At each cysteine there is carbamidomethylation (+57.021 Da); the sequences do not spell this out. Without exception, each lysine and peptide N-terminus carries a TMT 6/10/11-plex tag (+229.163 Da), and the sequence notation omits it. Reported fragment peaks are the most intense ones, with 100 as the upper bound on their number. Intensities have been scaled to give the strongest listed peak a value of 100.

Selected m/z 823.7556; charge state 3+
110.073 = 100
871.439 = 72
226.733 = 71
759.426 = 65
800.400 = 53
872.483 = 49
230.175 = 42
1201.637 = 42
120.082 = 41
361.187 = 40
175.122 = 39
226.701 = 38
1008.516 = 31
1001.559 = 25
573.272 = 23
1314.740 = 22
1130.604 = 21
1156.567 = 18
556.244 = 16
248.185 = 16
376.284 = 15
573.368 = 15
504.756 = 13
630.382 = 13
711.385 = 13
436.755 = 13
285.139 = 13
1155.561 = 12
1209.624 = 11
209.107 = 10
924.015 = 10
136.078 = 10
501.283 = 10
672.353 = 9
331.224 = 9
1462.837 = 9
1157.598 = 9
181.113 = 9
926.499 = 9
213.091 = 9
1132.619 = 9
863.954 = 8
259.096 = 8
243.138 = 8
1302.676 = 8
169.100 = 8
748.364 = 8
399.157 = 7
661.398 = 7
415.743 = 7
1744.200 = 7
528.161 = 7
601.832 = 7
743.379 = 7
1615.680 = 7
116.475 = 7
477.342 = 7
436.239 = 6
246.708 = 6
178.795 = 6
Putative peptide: TIEGELEEALFHAGAVPDADR [90%]
Modifications: only the fixed ones
Calculated mass: 2468.2386 Da
Precursor error: +2.6 ppm
Explained intensity: 71%
Order not fixed by the main ion series: I2-E3, P17-D18, A19-D20
Interpreted peaks: 175.122: y1+, 361.187: y3+, 573.272: y5+, 672.353: y6+, 743.379: y7+, 800.400: y8+, 871.439: y9+, 436.239: y9++, 1008.516: y10+, 504.756: y10++, 1155.561: y11+, 331.224: b1+, 573.368: b3+, 630.382: b4+, 759.426: b5+, 872.483: b6+, 1001.559: b7+, 1130.604: b8+, 1201.637: b9+, 1314.740: b10+, 863.954: b14++, 556.244: y5-NH3+, 181.113: internal HA-CO, 209.107: internal HA, 213.091: internal PD, 243.138: internal IE, 259.096: internal EE, 285.139: internal FH, 399.157: internal PDAD, 110.073: immonium H, 120.082: immonium F, 230.175: tag ion

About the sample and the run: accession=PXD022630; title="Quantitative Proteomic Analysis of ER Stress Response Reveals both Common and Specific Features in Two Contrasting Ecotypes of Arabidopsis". Source species: Arabidopsis thaliana. Cleavage enzyme: trypsin. MS/MS on Q Exactive, fragmentation by HCD.